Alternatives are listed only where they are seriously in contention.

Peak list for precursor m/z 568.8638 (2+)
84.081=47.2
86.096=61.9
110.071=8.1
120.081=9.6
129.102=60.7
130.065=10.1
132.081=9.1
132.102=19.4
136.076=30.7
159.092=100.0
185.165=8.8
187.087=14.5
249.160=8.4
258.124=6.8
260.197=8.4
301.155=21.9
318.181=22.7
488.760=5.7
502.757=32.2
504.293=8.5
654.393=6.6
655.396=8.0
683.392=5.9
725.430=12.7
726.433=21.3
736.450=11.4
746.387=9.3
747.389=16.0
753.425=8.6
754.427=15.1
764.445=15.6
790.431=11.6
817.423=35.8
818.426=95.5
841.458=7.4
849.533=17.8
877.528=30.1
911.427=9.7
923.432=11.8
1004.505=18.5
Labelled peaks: immonium L/I = 86.10, immonium K-NH3 = 84.08, immonium Y = 136.08, b7 = 877.53, y1 = 132.10, a7 = 849.53, b6 = 764.45, a6 = 736.45, immonium F = 120.08, b4 = 504.29, y2 = 260.20, a2 = 249.16
Peptide matches:
1) YLARFLIKL, 95%
PTMs: none
Precursor error: +1.1 ppm
Cleavages seen: 4 of 8
Source protein: Intraflagellar transport protein 81 homolog (IFT81, Q8WYA0)
Protein's organism: Homo sapiens
Observed mass: 1135.713 Da
Order taken from the database: Y1-R4, F5-L6

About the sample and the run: Source organism: Homo sapiens. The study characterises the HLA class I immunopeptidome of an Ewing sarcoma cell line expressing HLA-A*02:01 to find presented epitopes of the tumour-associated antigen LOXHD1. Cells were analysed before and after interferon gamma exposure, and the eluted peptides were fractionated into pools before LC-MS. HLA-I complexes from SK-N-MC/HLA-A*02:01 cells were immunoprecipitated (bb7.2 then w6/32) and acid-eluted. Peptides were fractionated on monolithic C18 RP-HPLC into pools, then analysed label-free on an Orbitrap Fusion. The sample: run type: fraction series; strain: SK-N-MC expressing HLA-A*02:01; material: cells; health: Ewing sarcoma; treatment: interferon gamma; dose: 100 IU/mL; time: 24 h; extract: HLA class I peptides (bb7.2 immunoprecipitation); fraction: 7. The experiment did not involve protease digestion of the sample. Setup: Orbitrap Fusion, HCD.